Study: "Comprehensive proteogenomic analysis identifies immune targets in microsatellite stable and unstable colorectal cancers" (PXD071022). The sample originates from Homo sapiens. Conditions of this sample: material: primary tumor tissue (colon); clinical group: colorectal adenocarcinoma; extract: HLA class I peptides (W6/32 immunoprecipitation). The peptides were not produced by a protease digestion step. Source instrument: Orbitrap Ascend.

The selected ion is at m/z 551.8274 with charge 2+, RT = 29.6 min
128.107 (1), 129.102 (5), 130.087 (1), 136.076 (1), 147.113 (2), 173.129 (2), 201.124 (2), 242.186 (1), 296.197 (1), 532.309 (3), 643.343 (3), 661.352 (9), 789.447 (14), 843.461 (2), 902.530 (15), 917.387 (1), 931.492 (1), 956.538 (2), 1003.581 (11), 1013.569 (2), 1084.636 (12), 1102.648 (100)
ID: VTIKEGSQLK
Conf.: 99%
Alternatives: none in contention
Molecular formula: C48H87N13O16; Precursor mass error: +0.8 ppm; Cleavages seen: 7 of 9; Source protein: NHP2-like protein 1 (SNU13, P55769); Protein positions: 104-113; Observed mass: 1101.640 Da; Order not shown by the fragments: G6-Q8
Marked peaks: 1102.648 -> precursor+, 902.530 -> y8+, 789.447 -> y7+, 1003.581 -> y9+, 661.352 -> y6+, 129.102 -> y1-H2O+, 532.309 -> y5+, 643.343 -> y6-H2O+, 843.461 -> b8+, 173.129 -> a2+, 147.113 -> y1+, 201.124 -> b2+, 956.538 -> b9+, 296.197 -> b3-H2O+, 130.087 -> y1-NH3+, 242.186 -> y2-H2O+